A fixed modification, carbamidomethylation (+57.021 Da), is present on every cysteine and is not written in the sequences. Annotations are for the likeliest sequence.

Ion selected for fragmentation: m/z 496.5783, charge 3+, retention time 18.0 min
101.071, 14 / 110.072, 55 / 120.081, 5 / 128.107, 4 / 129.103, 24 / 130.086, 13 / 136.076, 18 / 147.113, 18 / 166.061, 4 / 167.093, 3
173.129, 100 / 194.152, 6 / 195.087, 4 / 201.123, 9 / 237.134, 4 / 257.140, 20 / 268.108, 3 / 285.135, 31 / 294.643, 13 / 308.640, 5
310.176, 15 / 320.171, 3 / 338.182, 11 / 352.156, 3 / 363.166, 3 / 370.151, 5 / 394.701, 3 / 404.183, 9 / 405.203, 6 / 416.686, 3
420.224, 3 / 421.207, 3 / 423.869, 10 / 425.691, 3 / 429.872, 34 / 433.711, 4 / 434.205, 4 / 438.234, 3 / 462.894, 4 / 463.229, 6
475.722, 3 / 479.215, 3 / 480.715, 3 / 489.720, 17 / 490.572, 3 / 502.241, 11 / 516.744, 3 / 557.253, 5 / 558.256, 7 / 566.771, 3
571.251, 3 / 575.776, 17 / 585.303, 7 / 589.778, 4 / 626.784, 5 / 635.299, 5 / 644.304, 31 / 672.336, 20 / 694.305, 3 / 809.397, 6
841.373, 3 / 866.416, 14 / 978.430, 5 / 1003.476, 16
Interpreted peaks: {"y1": 147.11, "y2": 310.18, "y3": 438.23, "y4": 585.30, "y5": 672.34, "y6": 809.40, "y6^2": 405.20, "y7": 866.42, "y7^2": 433.71, "y8": 1003.48, "y8^2": 502.24, "y9^2": 575.78, "y10^2": 644.30, "y10^3": 429.87, "y11^3": 462.89, "b2": 201.12, "b3": 338.18, "b10^2": 589.78, "y1-18": 129.10, "y1-17": 130.09, "y3-18": 420.22, "y3-17": 421.21, "y9-18^2": 566.77, "y10-18^2": 635.30, "b3-18": 320.17, "b9-18^2": 516.74, "a2": 173.13, "precursor-18^3": 490.57, "internal HG-28": 167.09, "internal HG": 195.09, "internal VH": 237.13, "internal HF-28": 257.14, "internal HF": 285.14, "internal SFQ": 363.17, "internal HFHG": 479.22, "imm Q": 101.07, "imm H": 110.07, "imm F": 120.08, "imm Y": 136.08, "y11^3 M+1": 463.23}
Candidate peptides:
- TVHFHGHSFQYK, probability 0.99
Molecular formula: C70H94N20O17
Precursor error: +1.7 ppm
Share of listed intensity explained: 81%
Bond coverage: 11 of 11
Protein match: Ceruloplasmin (CP, P00450)
Taxon: Homo sapiens
Measured neutral mass: 1486.713 Da
Stretches of unproven order: none

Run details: The origin of the sample is Homo sapiens. Experimental condition: material: blood plasma. Which fragmentation method? HCD.